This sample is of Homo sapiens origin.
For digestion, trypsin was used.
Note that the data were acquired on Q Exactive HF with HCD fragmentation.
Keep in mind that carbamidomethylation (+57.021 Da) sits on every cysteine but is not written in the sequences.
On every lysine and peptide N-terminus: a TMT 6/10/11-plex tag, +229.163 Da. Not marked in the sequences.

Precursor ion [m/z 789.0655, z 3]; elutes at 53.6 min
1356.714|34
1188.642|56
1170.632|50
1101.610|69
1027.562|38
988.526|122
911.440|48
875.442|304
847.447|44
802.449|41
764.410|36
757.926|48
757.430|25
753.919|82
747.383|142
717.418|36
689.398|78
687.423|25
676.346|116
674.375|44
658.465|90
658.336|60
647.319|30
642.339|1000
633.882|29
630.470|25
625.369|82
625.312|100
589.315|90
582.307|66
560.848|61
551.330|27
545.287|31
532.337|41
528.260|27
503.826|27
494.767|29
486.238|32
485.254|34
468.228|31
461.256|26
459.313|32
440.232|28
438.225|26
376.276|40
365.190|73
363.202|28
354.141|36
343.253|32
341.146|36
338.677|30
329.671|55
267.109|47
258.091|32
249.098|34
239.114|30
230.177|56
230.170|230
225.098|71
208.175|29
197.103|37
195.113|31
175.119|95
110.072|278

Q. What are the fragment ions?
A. 175.119 is y1 +R; 545.287 is y4 +PCL; 642.339 is y5 +P; 911.440 is y8 +PGD; 461.256 is b3 +SSG; 589.315 is b4 +Q; 676.346 is b5 +S; 747.383 is b6 +A; 875.442 is b7 +Q; 988.526 is b8 +L; 1101.610 is b9 +L; 1188.642 is b10 +S; 528.260 is y4-NH3; 625.312 is y5-NH3; 658.336 is b5-H2O; 1170.632 is b10-H2O; 847.447 is a7; 195.113 is PP internal; 197.103 is SH-CO internal; 225.098 is SH internal; 239.114 is HE-CO internal; 249.098 is HE-H2O internal; 258.091 is PC internal; 267.109 is HE internal; 354.141 is SHE internal; 468.228 is PPCL internal; 110.072 is imm(H); 230.170 is intact tag

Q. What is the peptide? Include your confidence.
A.
- SSGQSAQLLSHEPGDPPCLR | 99%

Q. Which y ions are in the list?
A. y1, y4, y5 and y8.